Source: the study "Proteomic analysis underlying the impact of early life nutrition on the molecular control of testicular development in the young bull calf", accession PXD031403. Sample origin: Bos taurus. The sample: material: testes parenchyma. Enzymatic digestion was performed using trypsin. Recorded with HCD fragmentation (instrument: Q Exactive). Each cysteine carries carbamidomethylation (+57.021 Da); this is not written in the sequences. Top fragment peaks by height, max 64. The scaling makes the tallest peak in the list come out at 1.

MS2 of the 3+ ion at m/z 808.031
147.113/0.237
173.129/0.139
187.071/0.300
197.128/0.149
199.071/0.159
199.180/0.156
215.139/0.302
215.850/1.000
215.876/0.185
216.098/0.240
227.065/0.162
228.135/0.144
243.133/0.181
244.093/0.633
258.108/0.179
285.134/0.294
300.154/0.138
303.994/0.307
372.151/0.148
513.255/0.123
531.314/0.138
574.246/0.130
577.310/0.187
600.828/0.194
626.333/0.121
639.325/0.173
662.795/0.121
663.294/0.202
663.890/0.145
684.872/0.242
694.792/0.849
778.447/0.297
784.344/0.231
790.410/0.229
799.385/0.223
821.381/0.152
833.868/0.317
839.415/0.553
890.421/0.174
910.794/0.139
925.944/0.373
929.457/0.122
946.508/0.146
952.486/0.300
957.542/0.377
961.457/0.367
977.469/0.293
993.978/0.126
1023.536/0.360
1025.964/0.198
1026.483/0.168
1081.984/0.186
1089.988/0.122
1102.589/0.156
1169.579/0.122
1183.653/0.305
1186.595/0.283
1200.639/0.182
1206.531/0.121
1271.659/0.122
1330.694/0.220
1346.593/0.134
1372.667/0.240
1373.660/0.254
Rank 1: unknown
Measured neutral mass: 2421.071 Da